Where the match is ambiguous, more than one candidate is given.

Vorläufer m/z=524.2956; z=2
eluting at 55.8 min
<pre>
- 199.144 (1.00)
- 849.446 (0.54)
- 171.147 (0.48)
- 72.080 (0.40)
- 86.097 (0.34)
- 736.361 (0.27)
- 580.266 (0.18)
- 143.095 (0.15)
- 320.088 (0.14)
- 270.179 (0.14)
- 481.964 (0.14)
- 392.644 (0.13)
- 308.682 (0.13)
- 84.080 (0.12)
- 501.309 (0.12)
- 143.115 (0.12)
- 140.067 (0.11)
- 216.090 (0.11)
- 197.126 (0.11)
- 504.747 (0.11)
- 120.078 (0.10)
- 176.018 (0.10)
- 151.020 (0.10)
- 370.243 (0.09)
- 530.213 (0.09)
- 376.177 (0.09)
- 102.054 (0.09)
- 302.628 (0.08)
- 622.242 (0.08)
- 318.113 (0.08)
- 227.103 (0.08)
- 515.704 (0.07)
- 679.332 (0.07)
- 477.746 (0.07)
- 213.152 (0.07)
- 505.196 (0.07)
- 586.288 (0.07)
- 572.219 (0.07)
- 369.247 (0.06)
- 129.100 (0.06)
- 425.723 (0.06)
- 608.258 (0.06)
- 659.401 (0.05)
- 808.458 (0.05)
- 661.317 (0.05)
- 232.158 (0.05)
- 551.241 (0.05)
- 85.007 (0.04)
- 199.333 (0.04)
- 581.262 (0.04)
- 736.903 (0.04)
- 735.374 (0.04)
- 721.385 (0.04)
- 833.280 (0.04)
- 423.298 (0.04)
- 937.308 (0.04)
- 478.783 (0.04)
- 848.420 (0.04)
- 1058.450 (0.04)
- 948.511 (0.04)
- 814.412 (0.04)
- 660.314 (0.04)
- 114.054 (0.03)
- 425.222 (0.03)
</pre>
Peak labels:
376.177: y3 +NDK
580.266: y5 +GF
679.332: y6 +V
736.361: y7 +G
849.446: y8 +L
425.222: y8 2+
948.511: y9 +V
199.144: b2 +VV
369.247: b4 +LG
129.100: y1-H2O
661.317: y6-H2O
171.147: a2
270.179: int VLG
72.080: imm V
84.080: imm K-NH3
86.097: imm L/I
120.078: imm F
Ranked matches:
1) VVLGVGFNDK (99%)
Modified residues: none
Molecular formula: C48H78N12O14
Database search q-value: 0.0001
Observed mass: 1046.577 Da

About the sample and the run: Species of origin: Haloferax mediterranei ATCC 33500. Sample conditions: strain: R-4 (ATCC 33500); material: membrane fraction (detergent micelles); genotype: wild type; treatment: anaerobic with 50 mM nitrate (denitrifying); time: 6 days anaerobic incubation; medium: 20% salt water with 0.5% yeast extract; extract: Triton X-100 solubilised membrane proteins; method: reversed-phase peptide LC, positive ESI QTOF, Auto MS/MS. Protease used: trypsin. Fragmentation mode: CID.